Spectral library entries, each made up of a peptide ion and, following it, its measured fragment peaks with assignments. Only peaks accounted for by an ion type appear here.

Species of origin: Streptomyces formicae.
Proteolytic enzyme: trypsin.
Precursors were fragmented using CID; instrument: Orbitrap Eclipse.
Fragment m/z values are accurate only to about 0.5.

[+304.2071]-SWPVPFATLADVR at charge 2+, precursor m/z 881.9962
274.21 22 y2
392.26 21 b1
550.34 14 a2
560.35 13 b2-H2O
578.37 34 b2
746.52 11 a4
774.48 49 b4
775.49 8 b4 iso1
873.09 15 precursor-H2O++
989.62 50 y9
1088.64 7 y10
1089.66 8 b7
1185.68 100 y11
1186.59 18 y11 iso1
1371.75 35 y12
1489.83 97 b11
1490.79 11 b11 iso1
1588.95 11 b12
Est. probability: 0.98

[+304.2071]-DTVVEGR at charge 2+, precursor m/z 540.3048
232.13 50 y2
420.27 36 b1
521.30 4 b2
531.34 37 precursor-H2O++
620.36 14 b3
660.39 38 y6
719.43 21 b4
848.50 100 b5
905.44 9 b6
Est. probability: 0.99